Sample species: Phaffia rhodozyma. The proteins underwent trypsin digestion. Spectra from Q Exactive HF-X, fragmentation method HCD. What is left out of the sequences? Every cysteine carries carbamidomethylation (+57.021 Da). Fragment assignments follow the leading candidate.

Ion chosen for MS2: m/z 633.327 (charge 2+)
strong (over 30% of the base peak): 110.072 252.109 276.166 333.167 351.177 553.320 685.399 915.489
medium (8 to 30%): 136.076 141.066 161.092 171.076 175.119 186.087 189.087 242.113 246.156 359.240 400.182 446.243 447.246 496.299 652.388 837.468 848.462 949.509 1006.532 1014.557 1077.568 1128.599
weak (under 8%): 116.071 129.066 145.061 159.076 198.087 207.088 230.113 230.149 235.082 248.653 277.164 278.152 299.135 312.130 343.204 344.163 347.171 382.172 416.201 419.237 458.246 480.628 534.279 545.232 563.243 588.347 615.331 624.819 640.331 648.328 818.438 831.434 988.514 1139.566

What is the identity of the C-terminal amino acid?
Residue: arginine (R).

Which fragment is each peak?
y1 +R 175.119, y5 588.347, y6 +P 685.399, y6²⁺ 343.204, y7 +Y 848.462, y8 +T 949.509, y9 +G 1006.532, y10 +A 1077.568, b2 +TS 189.087, y7-NH3 831.434, y9-H2O 988.514, b2-H2O 171.076, b3-H2O 242.113, b4-H2O 299.135, b5-H2O 400.182, b6-H2O 563.243, a2 161.092, p-NH3²⁺ 624.819, int(AGT) 230.113, imm Y 136.076

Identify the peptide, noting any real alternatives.
TSAGTYPSNVIR (very high)

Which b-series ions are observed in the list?
b2.

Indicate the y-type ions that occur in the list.
y1, y5, y6, y7, y8, y9 and y10.

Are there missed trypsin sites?
There are none.

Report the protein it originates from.
Immunoglobulin-like fold (A0A0F7SLN1), residues 153 to 164.